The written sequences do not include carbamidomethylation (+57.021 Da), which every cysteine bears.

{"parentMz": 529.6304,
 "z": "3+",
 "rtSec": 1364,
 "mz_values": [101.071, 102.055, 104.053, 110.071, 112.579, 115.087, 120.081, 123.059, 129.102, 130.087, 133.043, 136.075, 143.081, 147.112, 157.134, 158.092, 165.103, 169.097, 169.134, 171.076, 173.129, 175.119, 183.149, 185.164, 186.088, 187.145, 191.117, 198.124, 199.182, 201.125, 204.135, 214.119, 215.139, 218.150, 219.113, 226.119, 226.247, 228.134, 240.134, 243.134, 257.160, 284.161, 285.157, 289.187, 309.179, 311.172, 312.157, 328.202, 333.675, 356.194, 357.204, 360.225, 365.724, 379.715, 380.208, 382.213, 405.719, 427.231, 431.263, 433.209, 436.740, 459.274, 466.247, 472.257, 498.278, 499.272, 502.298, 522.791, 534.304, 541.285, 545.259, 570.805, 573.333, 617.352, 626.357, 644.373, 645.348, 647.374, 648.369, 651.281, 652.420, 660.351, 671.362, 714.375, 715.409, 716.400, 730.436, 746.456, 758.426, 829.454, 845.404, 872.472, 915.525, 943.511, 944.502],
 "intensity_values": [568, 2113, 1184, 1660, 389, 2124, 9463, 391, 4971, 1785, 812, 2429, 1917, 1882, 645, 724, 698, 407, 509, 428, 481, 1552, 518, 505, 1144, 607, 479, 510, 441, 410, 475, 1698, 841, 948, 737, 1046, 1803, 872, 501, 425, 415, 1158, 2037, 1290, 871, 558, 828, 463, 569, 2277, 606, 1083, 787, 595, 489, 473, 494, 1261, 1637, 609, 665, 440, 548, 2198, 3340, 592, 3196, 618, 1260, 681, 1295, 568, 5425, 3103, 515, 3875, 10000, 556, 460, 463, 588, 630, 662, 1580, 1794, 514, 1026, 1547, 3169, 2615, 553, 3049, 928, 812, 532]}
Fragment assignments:
147.112: y1 +K
218.150: y2 +A
289.187: y3 +A
360.225: y4 +A
431.263: y5 +A
502.298: y6 +A
573.333: y7 +A
644.373: y8 +A
715.409: y9 +A
829.454: y10 +N
498.278: b4
645.348: b5 +F
758.426: b6 +L
379.715: b6++
872.472: b7 +N
436.740: b7++
943.511: b8 +A
472.257: b8++
129.102: y1-H2O
130.087: y1-NH3
201.125: y2-NH3
617.352: a5
730.436: a6
115.087: int. AA-CO
143.081: int. AA
158.092: int. NA-CO
186.088: int. NA
214.119: int. AAA
228.134: int. LN
285.157: int. AAAA
120.081: immonium F
Putative IDs:
  NRLNFLNAAAAAAAAK (0.99)
Chemical formula: C69H115N23O20 | Monoisotopic mass: 1585.8689 Da | Cleavages seen: 12 of 15 | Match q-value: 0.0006 | Measured neutral mass: 1585.869 Da | Stretches of unproven order: N1-N4

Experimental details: Protease: trypsin. Source instrument: Orbitrap Exploris 480.